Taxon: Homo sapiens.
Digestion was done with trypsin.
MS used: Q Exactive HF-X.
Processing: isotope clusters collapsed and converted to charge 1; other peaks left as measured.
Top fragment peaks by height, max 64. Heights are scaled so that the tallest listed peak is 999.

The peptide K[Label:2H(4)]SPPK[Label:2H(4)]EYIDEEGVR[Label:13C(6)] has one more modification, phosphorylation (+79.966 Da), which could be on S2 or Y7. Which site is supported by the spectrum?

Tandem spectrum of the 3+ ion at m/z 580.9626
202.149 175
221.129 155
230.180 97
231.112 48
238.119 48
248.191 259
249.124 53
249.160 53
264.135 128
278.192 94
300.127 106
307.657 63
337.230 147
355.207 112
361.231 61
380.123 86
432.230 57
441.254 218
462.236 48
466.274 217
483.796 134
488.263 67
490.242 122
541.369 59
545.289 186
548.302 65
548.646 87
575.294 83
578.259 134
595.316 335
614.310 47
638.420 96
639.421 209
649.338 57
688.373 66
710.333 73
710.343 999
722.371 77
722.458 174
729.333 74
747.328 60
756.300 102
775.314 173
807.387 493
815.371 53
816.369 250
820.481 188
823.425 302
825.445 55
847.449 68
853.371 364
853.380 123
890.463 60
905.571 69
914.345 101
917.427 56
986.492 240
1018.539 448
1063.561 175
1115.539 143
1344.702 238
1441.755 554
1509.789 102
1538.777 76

The modified site is S2, giving K[Label:2H(4)]S[Phospho]PPK[Label:2H(4)]EYIDEEGVR[Label:13C(6)]. Localization to S2 is in line with y8 at 986.492, y11 at 1344.702 and y12 at 1441.755; localization to Y7 is not.

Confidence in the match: 0.99
Peak labels: b2-H3PO4 = 202.149, b2 = 300.127, y3 = 337.230, y4 = 466.274, parent-H3PO4^3+ = 548.302, parent-NH3^3+ = 575.294, y5 = 595.316, y6 = 710.343, b7-H3PO4 = 820.481, y7 = 823.425, y8 = 986.492, y9 = 1115.539, y11 = 1344.702, y12 = 1441.755